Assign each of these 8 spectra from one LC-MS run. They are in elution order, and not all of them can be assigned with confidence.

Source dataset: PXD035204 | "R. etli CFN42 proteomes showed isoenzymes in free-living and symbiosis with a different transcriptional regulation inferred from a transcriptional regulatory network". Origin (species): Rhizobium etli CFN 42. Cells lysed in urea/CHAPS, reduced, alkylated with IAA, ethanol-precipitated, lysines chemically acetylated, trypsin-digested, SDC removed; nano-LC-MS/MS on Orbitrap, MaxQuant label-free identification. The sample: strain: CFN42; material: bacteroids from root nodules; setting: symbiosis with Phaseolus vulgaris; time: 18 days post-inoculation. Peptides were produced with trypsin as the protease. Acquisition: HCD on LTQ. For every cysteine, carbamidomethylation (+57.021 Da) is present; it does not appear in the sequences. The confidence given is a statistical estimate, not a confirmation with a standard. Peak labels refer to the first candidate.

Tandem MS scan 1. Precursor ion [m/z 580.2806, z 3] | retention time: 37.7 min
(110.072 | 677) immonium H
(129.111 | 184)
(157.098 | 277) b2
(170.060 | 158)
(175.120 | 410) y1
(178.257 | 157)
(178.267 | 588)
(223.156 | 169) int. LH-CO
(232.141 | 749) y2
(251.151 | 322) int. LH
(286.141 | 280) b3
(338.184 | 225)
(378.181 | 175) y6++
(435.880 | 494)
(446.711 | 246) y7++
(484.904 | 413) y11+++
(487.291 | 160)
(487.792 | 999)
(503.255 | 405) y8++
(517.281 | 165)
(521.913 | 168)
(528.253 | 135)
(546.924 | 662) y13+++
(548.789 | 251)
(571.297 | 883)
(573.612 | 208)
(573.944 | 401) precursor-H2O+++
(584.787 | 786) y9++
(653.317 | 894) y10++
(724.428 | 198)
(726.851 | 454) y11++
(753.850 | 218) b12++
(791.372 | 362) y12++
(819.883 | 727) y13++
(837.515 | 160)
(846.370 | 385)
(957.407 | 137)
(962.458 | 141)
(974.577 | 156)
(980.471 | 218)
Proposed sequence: VGEFHYLHHDRDGR via the M+1 peak (prob. 99%)
PTMs: none | Protein: Probable cytosine deaminase protein (RHE_PE00074, Q2K069) | Measured neutral mass: 1737.820 Da (M+1 peak)

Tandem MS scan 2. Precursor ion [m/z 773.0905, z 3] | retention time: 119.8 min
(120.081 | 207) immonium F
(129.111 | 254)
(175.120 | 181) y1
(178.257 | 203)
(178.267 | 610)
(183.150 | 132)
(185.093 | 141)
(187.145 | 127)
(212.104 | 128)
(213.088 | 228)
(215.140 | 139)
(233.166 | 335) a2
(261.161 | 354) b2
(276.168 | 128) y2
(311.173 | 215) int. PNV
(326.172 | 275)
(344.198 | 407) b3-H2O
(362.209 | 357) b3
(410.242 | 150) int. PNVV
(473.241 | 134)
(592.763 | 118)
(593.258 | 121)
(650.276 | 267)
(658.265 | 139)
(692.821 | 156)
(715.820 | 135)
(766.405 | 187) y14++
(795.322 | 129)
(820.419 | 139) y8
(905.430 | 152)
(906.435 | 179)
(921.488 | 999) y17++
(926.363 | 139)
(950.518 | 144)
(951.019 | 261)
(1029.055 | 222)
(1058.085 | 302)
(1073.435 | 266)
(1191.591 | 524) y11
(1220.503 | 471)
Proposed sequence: FLTLPNVVLQPHHGSGTIETR via the M+1 peak (prob. 90%)
PTMs: none | Protein: Probable D-2-hydroxyacid dehydrogensase protein (RHE_PC00143, Q2K1I6) | Measured neutral mass: 2316.250 Da (M+1 peak)

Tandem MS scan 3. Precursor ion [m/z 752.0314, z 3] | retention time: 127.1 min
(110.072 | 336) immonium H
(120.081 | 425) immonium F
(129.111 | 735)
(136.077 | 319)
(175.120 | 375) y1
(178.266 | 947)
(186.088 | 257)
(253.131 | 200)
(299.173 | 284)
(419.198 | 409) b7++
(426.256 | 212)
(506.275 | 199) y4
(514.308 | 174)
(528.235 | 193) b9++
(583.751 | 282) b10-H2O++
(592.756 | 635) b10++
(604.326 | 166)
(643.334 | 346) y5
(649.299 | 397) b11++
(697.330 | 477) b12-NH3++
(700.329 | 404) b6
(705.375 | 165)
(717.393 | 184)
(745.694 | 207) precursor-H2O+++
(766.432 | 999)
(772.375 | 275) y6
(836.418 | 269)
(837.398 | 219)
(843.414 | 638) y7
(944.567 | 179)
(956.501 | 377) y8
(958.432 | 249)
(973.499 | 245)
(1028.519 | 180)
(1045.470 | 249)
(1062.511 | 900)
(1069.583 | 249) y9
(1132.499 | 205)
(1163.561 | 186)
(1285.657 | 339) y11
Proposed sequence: ERADVEHMSELLAEHSPFR via the M+1 peak (prob. 99%)
PTMs: none | Protein: Hypothetical conserved protein (RHE_CH01909, Q2K8Z1) | Measured neutral mass: 2253.072 Da (M+1 peak)

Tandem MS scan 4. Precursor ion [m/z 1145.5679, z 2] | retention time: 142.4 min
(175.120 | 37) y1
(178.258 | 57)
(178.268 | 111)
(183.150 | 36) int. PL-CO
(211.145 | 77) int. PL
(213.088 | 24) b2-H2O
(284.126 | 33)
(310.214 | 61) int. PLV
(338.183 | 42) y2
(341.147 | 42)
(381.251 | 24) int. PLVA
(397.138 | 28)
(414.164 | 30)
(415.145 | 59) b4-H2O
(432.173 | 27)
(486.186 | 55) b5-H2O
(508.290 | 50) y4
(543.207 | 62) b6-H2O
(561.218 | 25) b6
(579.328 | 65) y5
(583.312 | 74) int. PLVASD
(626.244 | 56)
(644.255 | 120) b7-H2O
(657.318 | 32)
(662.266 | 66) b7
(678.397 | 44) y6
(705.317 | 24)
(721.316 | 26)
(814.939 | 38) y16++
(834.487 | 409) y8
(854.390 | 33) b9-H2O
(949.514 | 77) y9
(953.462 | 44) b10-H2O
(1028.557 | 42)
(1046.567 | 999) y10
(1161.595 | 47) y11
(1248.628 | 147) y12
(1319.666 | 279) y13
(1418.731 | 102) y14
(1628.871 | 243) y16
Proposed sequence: ETSDAGTPLVASDPN(+0.98)GVVAGIYR (prob. 99%)
PTMs: deamidation on N15 | Protein: Iron-sulfur cluster carrier protein (RHE_CH00859, Q2KBW6) | Measured neutral mass: 2289.121 Da

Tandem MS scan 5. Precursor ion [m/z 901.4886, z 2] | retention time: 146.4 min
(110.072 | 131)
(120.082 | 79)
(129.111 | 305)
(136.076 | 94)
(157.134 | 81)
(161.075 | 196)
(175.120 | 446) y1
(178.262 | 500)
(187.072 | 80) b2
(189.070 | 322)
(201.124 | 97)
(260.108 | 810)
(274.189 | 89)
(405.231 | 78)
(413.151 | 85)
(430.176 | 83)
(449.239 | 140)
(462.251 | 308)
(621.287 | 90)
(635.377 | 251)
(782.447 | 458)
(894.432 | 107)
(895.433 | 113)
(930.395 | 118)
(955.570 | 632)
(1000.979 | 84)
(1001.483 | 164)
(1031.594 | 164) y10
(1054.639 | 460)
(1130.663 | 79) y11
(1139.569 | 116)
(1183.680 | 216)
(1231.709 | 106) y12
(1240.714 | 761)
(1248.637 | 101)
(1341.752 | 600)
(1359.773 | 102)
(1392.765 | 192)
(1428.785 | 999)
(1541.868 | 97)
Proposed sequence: ADAALQ(+0.98)TVSTLSGGQLLR (prob. 40%); ADAALQTVSTLSGGQLLR via the M+1 peak (prob. 25%); something else (prob. 35%)
Measured neutral mass: 1800.963 Da

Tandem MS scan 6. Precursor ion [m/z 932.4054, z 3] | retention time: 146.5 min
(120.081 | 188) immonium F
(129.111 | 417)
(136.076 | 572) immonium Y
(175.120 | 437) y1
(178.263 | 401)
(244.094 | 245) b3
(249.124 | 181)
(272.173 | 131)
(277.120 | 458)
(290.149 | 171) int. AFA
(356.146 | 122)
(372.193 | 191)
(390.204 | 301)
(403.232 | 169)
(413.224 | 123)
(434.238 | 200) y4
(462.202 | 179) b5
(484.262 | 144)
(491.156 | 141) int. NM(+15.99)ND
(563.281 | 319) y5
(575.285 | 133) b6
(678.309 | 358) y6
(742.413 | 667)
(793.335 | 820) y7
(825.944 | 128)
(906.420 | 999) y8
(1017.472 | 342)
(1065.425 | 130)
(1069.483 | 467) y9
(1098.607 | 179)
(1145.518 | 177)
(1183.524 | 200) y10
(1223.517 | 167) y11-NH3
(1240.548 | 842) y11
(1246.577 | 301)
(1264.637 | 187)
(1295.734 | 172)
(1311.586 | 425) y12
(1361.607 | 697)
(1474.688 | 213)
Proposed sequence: GDAFALNM(+15.99)NDPTGYAGNYLDDESATR via the M+1 peak (prob. 99%)
PTMs: oxidation on M8 | Protein: LPS-assembly protein LptD (lptD, Q2KA81) | Measured neutral mass: 2794.194 Da (M+1 peak)

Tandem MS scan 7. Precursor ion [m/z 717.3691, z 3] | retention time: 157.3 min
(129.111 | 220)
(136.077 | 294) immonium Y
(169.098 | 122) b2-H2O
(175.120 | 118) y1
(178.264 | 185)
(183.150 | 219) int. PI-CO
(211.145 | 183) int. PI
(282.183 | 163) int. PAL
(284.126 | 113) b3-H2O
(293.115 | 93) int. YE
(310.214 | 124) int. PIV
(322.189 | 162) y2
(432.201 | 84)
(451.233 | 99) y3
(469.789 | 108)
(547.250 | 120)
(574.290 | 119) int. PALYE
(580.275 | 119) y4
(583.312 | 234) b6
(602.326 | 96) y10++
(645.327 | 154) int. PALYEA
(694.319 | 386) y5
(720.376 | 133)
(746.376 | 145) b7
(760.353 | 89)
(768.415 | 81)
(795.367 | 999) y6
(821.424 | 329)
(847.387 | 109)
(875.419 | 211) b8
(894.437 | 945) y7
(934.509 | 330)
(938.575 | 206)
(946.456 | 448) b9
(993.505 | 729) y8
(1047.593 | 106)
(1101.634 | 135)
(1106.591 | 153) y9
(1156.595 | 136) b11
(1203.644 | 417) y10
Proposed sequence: VSDPALYEAPIVVTNEEFR via the M+1 peak (prob. 99%)
PTMs: none | Protein: mannose-1-phosphate guanylyltransferase (noeJ, Q2K578) | Measured neutral mass: 2149.085 Da (M+1 peak)

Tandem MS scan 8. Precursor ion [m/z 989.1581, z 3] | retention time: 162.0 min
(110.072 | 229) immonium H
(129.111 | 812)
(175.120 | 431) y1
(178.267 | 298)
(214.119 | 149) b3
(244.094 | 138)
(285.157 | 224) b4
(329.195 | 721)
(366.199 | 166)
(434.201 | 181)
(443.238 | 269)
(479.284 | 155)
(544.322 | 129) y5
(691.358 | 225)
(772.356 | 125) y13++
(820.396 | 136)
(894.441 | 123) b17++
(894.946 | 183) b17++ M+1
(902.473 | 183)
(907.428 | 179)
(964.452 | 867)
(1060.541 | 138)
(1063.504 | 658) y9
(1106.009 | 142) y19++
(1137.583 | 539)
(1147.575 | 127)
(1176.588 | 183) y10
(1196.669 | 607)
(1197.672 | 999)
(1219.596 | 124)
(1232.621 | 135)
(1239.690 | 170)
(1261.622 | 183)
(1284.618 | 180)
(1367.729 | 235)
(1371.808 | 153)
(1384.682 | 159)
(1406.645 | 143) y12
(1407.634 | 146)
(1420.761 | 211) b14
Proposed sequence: AAAAIELLHCASLVHDDLPCFDNAALR via the M+2 peak (prob. 90%)
PTMs: only the fixed ones | Protein: Farnesyltranstransferase protein (RHE_PD00244, Q8KLD2) | Measured neutral mass: 2964.452 Da (M+2 peak)